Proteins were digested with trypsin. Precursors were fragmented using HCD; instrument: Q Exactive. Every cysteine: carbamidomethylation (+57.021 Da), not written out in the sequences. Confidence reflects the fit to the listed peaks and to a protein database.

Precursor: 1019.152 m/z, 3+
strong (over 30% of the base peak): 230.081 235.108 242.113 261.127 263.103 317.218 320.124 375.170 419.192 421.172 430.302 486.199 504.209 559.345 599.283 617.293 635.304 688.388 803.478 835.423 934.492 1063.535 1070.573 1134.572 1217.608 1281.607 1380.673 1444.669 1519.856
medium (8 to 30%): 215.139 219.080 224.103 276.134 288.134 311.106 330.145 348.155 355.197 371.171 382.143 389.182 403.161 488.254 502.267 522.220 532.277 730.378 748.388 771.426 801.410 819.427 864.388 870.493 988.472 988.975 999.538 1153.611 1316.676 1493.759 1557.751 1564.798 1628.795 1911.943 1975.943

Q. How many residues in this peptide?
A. 27 residues in total.

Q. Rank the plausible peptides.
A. DFGTTILACTPSYALYM(ox)AEVM(ox)EELGIK
Estimated confidence: 0.99
Other possibilities: none in contention

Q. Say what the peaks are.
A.
317.218 → y_3
430.302 → y_4
559.345 → y_5
688.388 → y_6
835.423 → y_7
934.492 → y_8
1063.535 → y_9
1134.572 → y_10
1281.607 → y_11
1444.669 → y_12
1557.751 → y_13
1628.795 → y_14
1975.943 → y_17
988.472 → y_17++
263.103 → b_2
320.124 → b_3
421.172 → b_4
522.220 → b_5
635.304 → b_6
748.388 → b_7
819.427 → b_8
771.426 → y_7-CH4SO
870.493 → y_8-CH4SO
999.538 → y_9-CH4SO
1070.573 → y_10-CH4SO
1217.608 → y_11-CH4SO
1380.673 → y_12-CH4SO
1493.759 → y_13-CH4SO
1564.798 → y_14-CH4SO
1911.943 → y_17-CH4SO
403.161 → b_4-H2O
504.209 → b_5-H2O
617.293 → b_6-H2O
730.378 → b_7-H2O
801.410 → b_8-H2O
235.108 → a_2
215.139 → internal TI
219.080 → internal M(ox)A
311.106 → internal YM(ox)
330.145 → internal PSY-H2O
348.155 → internal PSY
382.143 → internal YM(ox)A
419.192 → internal PSYA
532.277 → internal PSYAL
988.975 → y_17++ 13C

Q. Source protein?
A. Phenylacetate-coenzyme A ligase (Cthe_0615, A3DD21, Acetivibrio thermocellus), residues 173 to 199.

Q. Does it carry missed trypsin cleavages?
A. No missed cleavages.

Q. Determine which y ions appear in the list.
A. y3, y4, y5, y6, y7, y8, y9, y10, y11, y12, y13, y14 and y17.